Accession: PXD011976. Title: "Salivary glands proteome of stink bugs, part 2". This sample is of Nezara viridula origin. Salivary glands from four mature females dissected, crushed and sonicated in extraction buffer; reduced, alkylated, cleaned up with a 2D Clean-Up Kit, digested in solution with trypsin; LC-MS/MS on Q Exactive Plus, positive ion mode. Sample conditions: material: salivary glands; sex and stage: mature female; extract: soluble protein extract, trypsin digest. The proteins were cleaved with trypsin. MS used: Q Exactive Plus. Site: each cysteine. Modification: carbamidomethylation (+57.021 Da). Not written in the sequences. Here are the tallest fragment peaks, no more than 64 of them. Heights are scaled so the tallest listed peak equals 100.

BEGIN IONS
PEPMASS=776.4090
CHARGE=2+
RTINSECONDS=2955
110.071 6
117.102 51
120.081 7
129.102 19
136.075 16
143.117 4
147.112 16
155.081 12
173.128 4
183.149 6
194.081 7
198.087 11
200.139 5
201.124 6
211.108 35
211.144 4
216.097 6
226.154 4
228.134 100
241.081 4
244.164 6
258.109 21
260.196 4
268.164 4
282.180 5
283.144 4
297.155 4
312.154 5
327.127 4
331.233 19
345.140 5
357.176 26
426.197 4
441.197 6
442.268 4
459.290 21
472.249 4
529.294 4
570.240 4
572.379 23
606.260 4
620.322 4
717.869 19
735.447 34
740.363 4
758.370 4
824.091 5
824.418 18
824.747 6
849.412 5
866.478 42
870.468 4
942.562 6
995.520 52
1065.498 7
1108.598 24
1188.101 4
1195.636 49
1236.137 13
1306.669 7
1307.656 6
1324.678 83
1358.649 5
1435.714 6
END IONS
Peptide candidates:
- VQESLEMYLQALK | 0.99
Formula: C69H114N16O22S
Share of listed intensity explained: 68%
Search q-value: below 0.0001
Taxon: Nezara viridula
Matched peaks:
y1: 147.11
y2: 260.20
y3: 331.23
y4: 459.29
y5: 572.38
y7: 866.48
y8: 995.52
y9: 1108.60
y10: 1195.64
y11: 1324.68
b2: 228.13
b3: 357.18
y1-H2O: 129.10
y4-NH3: 442.27
y11-H2O: 1306.67
y11-NH3: 1307.66
y12-NH3: 1435.71
y12-H2O++: 717.87
b2-NH3: 211.11
b4-H2O: 426.20
a2: 200.14
int SL-CO: 173.13
int SL: 201.12
int QE: 258.11
int QES-H2O: 327.13
int QES: 345.14
imm(Y): 136.08